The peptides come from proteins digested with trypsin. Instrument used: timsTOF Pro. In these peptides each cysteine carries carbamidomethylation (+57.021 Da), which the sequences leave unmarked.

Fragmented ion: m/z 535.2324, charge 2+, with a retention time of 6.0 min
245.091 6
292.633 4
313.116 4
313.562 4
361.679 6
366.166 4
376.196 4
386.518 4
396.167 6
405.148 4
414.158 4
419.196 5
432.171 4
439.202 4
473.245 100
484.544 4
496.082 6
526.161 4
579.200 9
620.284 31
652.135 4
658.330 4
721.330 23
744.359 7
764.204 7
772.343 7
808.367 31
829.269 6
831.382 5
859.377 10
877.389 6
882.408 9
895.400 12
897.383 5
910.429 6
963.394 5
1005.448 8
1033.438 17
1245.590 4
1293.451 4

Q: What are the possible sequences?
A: SSSSTM[Oxidation]PSNR
Confidence in the match: 0.99

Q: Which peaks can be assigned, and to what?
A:
- y3, 376.20
- y7-NH3^2+, 396.17
- b5-H2O, 432.17
- y8-H2O^2+, 439.20
- y4, 473.25
- y5, 620.28
- y6, 721.33
- y7, 808.37
- y8-H2O, 877.39
- y8, 895.40

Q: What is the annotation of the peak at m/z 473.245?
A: The peak at m/z 473.245 comes from y4, that is, the last 4 residues (PSNR), charge 1+.